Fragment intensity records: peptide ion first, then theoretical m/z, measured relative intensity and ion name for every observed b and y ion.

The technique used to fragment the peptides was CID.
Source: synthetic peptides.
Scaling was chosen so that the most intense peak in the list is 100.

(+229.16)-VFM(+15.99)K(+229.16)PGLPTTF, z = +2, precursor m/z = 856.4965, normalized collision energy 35
267.134 = 4 "y2"; 329.239 = 17 "b1"; 465.234 = 31 "y4"; 476.307 = 12 "b2"; 539.330 = 4 "b5(2+)";
545.329 = 2 "y8(2+)"; 567.841 = 16 "b6(2+)"; 578.318 = 41 "y5"; 618.847 = 2 "y9(2+)"; 623.342 = 10 "b3";
624.383 = 100 "b7(2+)"; 635.340 = 1 "y6"; 672.909 = 3 "b8(2+)"; 692.381 = 5 "y10(2+)"; 723.433 = 33 "b9(2+)";
732.393 = 50 "y7"; 773.957 = 68 "b10(2+)"; 980.600 = 34 "b4"; 1089.651 = 13 "y8"; 1134.675 = 4 "b6";
1236.686 = 5 "y9"; 1247.759 = 49 "b7"; 1383.754 = 15 "y10"

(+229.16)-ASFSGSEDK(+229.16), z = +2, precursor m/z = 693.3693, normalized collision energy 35
301.207 = 12 "b1"; 376.276 = 85 "y1"; 388.239 = 15 "b2"; 426.219 = 1 "y6(2+)"; 491.303 = 16 "y2";
499.753 = 2 "y7(2+)"; 535.308 = 18 "b3"; 543.269 = 3 "y8(2+)"; 620.345 = 8 "y3"; 622.340 = 17 "b4";
679.361 = 9 "b5"; 707.377 = 7 "y4"; 764.399 = 23 "y5"; 766.393 = 6 "b6"; 851.431 = 26 "y6";
895.436 = 18 "b7"; 998.499 = 15 "y7"; 1010.463 = 100 "b8"; 1085.531 = 30 "y8"

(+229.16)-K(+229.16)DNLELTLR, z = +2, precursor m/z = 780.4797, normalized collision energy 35
288.203 = 1 "y2"; 389.251 = 1 "y3"; 465.295 = 3 "b4(2+)"; 502.335 = 33 "y4"; 529.816 = 20 "b5(2+)";
586.358 = 18 "b6(2+)"; 587.428 = 17 "b1"; 631.377 = 4 "y5"; 636.882 = 27 "b7(2+)"; 693.424 = 14 "b8(2+)";
702.455 = 100 "b2"; 744.461 = 6 "y6"; 816.498 = 9 "b3"; 858.504 = 79 "y7"; 929.582 = 5 "b4";
973.531 = 19 "y8"; 1058.625 = 29 "b5"; 1171.709 = 6 "b6"; 1272.756 = 6 "b7"; 1385.840 = 16 "b8"

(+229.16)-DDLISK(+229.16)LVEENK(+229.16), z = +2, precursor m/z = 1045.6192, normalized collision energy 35
345.197 = 7 "b1"; 376.276 = 10 "y1"; 460.224 = 30 "b2"; 490.319 = 18 "y2"; 565.845 = 2 "b6(2+)";
573.308 = 15 "b3"; 619.361 = 23 "y3"; 622.387 = 2 "b7(2+)"; 659.411 = 4 "y7(2+)"; 671.921 = 5 "b8(2+)";
686.392 = 17 "b4"; 702.927 = 15 "y8(2+)"; 736.442 = 6 "b9(2+)"; 748.404 = 24 "y4"; 759.469 = 6 "y9(2+)";
773.424 = 6 "b5"; 800.964 = 7 "b10(2+)"; 816.011 = 89 "y10(2+)"; 847.472 = 22 "y5"; 857.985 = 12 "b11(2+)";
873.524 = 100 "y11(2+)"; 960.556 = 33 "y6"; 1130.682 = 14 "b6"; 1243.766 = 21 "b7"; 1317.814 = 10 "y7";
1342.835 = 19 "b8"; 1404.846 = 29 "y8"; 1471.877 = 19 "b9"; 1517.930 = 7 "y9"; 1600.920 = 15 "b10";
1631.014 = 14 "y10"; 1714.963 = 8 "b11"; 1746.041 = 6 "y11"

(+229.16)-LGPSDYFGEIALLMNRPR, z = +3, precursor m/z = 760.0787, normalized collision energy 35
271.662 = 1 "y4(2+)"; 272.172 = 8 "y2"; 343.254 = 22 "b1"; 393.724 = 3 "y6(2+)"; 400.276 = 21 "b2";
428.273 = 2 "y3"; 450.266 = 3 "y7(2+)"; 485.784 = 8 "y8(2+)"; 497.328 = 5 "b3"; 542.316 = 34 "y4";
584.361 = 9 "b4"; 606.848 = 4 "y10(2+)"; 635.358 = 6 "y11(2+)"; 673.356 = 16 "y5"; 699.387 = 59 "b5";
708.893 = 10 "y12(2+)"; 786.440 = 10 "y6"; 790.424 = 100 "y13(2+)"; 847.938 = 7 "y14(2+)"; 862.451 = 28 "b6";
891.454 = 6 "y15(2+)"; 899.524 = 6 "y7"; 939.980 = 20 "y16(2+)"; 968.491 = 82 "y17(2+)"; 970.561 = 10 "y8";
1004.032 = 12 "b16(2+)"; 1009.519 = 13 "b7"; 1052.559 = 12 "b17(2+)"; 1066.541 = 12 "b8"; 1083.646 = 3 "y9";
1195.583 = 35 "b9"; 1269.710 = 2 "y11"; 1308.667 = 4 "b10"; 1379.704 = 5 "b11"; 1492.788 = 3 "b12"

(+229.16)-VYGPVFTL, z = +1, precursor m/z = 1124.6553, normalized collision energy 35
329.239 = 11 "b1"; 492.302 = 43 "b2"; 549.323 = 40 "b3"; 576.339 = 6 "y5"; 633.361 = 2 "y6";
646.376 = 8 "b4"; 745.445 = 80 "b5"; 796.424 = 23 "y7"; 892.513 = 100 "b6"; 993.561 = 75 "b7"

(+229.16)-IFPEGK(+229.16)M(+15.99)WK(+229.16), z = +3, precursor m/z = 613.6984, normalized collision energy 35
343.254 = 33 "b1"; 490.323 = 33 "b2"; 562.355 = 67 "y2"; 675.386 = 67 "y7(2+)"; 716.418 = 100 "b4";
748.920 = 100 "y8(2+)"

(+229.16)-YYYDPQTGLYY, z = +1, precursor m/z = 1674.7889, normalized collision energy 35
556.297 = 4 "b2"; 719.360 = 7 "b3"; 834.387 = 100 "b4"; 841.409 = 7 "y7"; 1059.499 = 7 "b6";
1160.546 = 6 "b7"; 1217.568 = 9 "b8"; 1330.652 = 27 "b9"; 1493.715 = 30 "b10"

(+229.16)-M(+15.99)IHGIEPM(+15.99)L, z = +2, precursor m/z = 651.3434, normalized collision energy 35
279.137 = 7 "y2"; 342.689 = 1 "b4(2+)"; 376.190 = 72 "y3"; 377.206 = 16 "b1"; 399.231 = 1 "b5(2+)";
463.244 = 5 "y8(2+)"; 490.290 = 3 "b2"; 505.233 = 4 "y4"; 512.278 = 10 "b7(2+)"; 585.796 = 17 "b8(2+)";
627.349 = 11 "b3"; 675.338 = 2 "y6"; 684.370 = 3 "b4"; 797.454 = 25 "b5"; 812.397 = 2 "y7";
925.481 = 2 "y8"; 926.497 = 100 "b6"

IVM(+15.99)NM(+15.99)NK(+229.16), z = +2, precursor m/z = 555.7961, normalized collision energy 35
213.160 = 4 "b2"; 360.195 = 14 "b3"; 376.276 = 19 "y1"; 449.720 = 100 "y5(2+)"; 474.238 = 5 "b4";
490.319 = 34 "y2"; 499.254 = 14 "y6(2+)"; 621.273 = 12 "b5"; 637.354 = 11 "y3"; 735.316 = 8 "b6";
751.397 = 37 "y4"; 898.432 = 8 "y5"

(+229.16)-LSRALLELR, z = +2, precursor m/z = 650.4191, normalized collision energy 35
288.203 = 69 "y2"; 343.254 = 3 "b1"; 417.246 = 1 "y3"; 442.300 = 2 "b6(2+)"; 479.296 = 1 "y8(2+)";
506.821 = 6 "b7(2+)"; 530.330 = 2 "y4"; 563.363 = 6 "b8(2+)"; 586.387 = 5 "b3"; 643.414 = 4 "y5";
714.451 = 6 "y6"; 770.509 = 2 "b5"; 883.593 = 7 "b6"; 957.584 = 2 "y8"; 1012.635 = 100 "b7";
1125.719 = 18 "b8"

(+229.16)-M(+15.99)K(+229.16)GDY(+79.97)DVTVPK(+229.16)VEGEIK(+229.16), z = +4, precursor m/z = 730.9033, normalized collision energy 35
367.735 = 2 "b2(2+)"; 376.276 = 9 "y1"; 377.206 = 3 "b1"; 396.246 = 2 "b3(2+)"; 453.287 = 1 "y8(3+)";
453.760 = 17 "b4(2+)"; 489.360 = 6 "y2"; 553.015 = 1 "y11(3+)"; 575.274 = 2 "b5(2+)"; 618.402 = 3 "y3";
630.900 = 4 "y7(2+)"; 632.788 = 21 "b6(2+)"; 672.367 = 2 "y13(3+)"; 673.359 = 4 "b11(3+)"; 675.424 = 15 "y4";
679.426 = 41 "y8(2+)"; 682.322 = 12 "b7(2+)"; 706.382 = 100 "b12(3+)"; 710.709 = 61 "y14(3+)"; 732.846 = 1 "b8(2+)";
734.464 = 1 "b2"; 749.396 = 7 "b13(3+)"; 768.404 = 3 "b14(3+)"; 779.484 = 16 "y10(2+)"; 782.380 = 6 "b9(2+)";
804.466 = 6 "y5"; 811.418 = 2 "b15(3+)"; 829.019 = 36 "y11(2+)"; 830.907 = 2 "b10(2+)"; 848.802 = 12 "y16(3+)";
849.112 = 11 "b16(3+)"; 886.532 = 4 "y12(2+)"; 903.535 = 6 "y6"; 1008.047 = 22 "y13(2+)"; 1009.535 = 9 "b11(2+)";
1059.070 = 1 "b12(2+)"; 1094.071 = 6 "y15(2+)"; 1357.846 = 3 "y8"